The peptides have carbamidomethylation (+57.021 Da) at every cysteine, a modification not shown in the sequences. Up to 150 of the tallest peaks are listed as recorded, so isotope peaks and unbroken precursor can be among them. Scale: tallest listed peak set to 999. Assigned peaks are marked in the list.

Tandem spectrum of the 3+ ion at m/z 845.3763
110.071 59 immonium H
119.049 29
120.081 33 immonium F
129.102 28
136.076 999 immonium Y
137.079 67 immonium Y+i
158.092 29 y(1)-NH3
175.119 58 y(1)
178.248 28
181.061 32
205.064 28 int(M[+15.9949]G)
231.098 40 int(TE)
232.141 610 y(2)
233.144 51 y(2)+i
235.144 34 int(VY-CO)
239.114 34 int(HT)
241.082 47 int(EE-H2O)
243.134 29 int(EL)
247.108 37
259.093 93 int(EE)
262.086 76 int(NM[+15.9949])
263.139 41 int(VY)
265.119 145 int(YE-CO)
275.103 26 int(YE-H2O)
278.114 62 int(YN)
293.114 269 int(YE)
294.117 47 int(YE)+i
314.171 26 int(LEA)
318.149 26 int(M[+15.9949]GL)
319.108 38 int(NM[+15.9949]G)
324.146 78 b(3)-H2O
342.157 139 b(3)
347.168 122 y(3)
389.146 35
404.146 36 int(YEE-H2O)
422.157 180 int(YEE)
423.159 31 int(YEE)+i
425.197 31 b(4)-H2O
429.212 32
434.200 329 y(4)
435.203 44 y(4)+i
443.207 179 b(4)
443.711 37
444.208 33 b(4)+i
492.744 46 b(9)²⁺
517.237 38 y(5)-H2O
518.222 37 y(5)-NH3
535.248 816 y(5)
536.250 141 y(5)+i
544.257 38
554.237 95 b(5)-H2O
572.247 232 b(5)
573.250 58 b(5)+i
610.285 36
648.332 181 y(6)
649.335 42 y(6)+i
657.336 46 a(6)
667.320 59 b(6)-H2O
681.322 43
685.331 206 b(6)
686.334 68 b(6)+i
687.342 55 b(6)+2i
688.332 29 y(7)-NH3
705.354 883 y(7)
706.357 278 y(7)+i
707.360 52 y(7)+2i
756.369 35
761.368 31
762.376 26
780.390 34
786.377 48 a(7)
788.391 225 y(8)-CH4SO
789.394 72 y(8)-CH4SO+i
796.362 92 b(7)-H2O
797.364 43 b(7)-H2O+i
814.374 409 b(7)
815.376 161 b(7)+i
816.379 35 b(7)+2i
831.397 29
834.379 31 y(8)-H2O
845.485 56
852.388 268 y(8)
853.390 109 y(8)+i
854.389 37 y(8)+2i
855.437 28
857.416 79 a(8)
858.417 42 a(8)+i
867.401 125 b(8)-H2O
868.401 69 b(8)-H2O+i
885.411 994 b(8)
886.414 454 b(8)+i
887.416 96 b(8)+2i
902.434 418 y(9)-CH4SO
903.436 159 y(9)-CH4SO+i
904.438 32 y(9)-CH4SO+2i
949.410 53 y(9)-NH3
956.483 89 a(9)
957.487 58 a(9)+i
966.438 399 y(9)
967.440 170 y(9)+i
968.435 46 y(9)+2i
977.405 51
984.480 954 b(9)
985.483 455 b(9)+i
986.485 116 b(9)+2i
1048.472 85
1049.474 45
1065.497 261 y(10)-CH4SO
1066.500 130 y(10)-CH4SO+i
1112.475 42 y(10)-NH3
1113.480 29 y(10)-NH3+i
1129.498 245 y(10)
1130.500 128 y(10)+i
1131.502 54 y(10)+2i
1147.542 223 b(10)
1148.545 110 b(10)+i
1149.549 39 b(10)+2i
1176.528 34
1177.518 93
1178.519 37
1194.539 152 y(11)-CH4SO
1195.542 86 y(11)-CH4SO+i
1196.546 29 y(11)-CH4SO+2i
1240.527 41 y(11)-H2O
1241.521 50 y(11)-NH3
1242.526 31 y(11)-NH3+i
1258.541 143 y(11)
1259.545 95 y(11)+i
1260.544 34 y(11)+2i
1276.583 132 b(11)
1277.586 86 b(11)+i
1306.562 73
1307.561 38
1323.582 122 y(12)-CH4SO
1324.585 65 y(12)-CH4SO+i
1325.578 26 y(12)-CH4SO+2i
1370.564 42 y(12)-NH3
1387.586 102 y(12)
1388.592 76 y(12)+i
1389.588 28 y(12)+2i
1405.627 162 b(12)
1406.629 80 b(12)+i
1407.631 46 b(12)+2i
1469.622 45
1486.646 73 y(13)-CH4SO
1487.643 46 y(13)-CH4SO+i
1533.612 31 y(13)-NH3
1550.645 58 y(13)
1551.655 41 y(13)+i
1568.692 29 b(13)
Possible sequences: {"GFHTELEAVYEEYNM[+15.9949]GLTSDGR": "very high"}
Mods: oxidation on M15; Molecular formula: C109H160N28O40S; Calculated mass: 2533.1067 Da; Intensity explained: 94%; Measured neutral mass: 2533.107 Da; Stretches of unproven order: G1-H3

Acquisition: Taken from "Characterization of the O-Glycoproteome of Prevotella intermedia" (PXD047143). The sample comes from Prevotella intermedia ATCC 25611 = DSM 20706. The sample: strain: ATCC 25611. The peptides come from proteins digested with trypsin. Instrument | Orbitrap Fusion Lumos.